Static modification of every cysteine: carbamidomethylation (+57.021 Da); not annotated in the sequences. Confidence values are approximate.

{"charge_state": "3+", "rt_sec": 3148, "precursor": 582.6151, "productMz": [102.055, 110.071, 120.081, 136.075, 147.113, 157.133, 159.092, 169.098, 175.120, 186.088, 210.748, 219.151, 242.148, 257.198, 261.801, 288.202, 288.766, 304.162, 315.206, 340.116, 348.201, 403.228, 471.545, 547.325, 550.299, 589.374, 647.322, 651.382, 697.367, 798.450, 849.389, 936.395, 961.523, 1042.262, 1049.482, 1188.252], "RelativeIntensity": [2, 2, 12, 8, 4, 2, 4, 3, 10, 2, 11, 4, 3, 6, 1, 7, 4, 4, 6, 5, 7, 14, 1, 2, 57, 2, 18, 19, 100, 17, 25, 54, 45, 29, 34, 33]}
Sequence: LPHPSDCELFFVER 0.99
PTMs: only the fixed ones
Monoisotopic mass: 1744.8243 Da
Explained intensity: 56%
Bonds covered: 8 of 13
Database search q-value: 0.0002
Protein match: RNA cytidine acetyltransferase (CHLRE_03g192850v5, A0A2K3DYI2)
Residues: 512-525
Measured neutral mass: 1744.823 Da
Order not shown by the fragments: L1-H3, P4-D6, C7-E8
Matched peaks: 697.367 (y(5)); 550.299 (y(4)); 936.395 (b(8)); 1049.482 (b(9)); 647.322 (b(6)); 403.228 (y(3)); 120.081 (imm F); 175.120 (y(1)); 348.201 (b(3)); 304.162 (y(2)); 110.071 (imm H); 102.055 (imm E)

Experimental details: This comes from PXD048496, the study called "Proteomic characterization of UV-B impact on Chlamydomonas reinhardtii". In terms of species, the sample is from Chlamydomonas reinhardtii. Sample details: material: cells, membrane-enriched pellet; treatment: UV-B; time: 16 h; medium: High Salt Medium. Proteins were subjected to digestion with trypsin. Acquired on Q Exactive HF.